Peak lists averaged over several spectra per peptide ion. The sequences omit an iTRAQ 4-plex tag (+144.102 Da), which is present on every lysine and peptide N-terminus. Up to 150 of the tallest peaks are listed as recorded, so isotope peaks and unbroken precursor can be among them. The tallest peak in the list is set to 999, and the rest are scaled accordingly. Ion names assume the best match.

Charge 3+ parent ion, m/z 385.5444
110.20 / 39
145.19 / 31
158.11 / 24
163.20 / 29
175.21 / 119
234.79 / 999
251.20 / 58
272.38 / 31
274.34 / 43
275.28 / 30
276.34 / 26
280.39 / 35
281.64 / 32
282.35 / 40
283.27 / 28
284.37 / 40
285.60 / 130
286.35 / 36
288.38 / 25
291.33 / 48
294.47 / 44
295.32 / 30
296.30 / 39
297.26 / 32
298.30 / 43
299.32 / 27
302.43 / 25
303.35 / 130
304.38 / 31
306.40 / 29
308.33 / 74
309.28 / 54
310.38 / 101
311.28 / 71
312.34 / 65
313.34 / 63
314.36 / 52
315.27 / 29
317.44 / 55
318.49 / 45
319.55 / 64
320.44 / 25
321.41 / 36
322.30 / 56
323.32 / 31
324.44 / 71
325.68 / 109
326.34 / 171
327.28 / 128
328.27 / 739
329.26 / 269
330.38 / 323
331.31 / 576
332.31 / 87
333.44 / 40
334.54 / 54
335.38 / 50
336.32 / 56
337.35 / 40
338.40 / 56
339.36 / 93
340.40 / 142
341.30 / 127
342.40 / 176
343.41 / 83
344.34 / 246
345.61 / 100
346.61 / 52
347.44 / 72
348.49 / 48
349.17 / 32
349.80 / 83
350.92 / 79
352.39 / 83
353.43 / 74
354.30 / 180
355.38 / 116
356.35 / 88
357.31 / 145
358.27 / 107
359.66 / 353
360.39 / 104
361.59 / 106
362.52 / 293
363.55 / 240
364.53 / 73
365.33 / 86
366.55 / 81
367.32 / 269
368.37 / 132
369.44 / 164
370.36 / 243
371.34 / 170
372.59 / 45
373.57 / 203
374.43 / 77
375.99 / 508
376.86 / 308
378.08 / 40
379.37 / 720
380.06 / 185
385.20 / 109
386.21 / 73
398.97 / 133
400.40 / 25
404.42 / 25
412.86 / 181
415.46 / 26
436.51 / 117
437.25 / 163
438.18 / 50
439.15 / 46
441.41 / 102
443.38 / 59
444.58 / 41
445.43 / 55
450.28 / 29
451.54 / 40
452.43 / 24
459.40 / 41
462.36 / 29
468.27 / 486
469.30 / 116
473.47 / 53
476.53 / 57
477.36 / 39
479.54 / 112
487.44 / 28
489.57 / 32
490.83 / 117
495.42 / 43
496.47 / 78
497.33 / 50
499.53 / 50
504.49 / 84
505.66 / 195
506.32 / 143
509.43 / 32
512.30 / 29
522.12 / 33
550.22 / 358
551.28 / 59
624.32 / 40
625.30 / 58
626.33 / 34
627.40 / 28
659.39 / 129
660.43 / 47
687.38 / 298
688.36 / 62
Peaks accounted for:
- 175.21: y1
- 331.31: y3
- 468.27: y4
- 234.79: y4^2
- 303.35: y5^2
- 359.66: y6^2
- 437.25: b2
- 550.22: b3
- 687.38: b4
- 344.34: b4^2
- 412.86: b5^2
- 441.41: b6^2
- 490.83: b7^2
- 438.18: b2 isotope
- 469.30: y4 isotope
- 551.28: b3 isotope
- 688.36: b4 isotope
Top candidate: YELHHGVR (confidence 0.99)
Modified residues: only the fixed ones; Elemental formula: C49[13C]3H79N16[15N]O13; Calculated monoisotopic mass: 1153.6114 Da; Backbone bonds with an ion: 6 of 7; Taxon: Arabidopsis thaliana

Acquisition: The sample was obtained from Arabidopsis thaliana. Fragmentation method: CID. The fragment scans are low resolution (about ±0.5 m/z).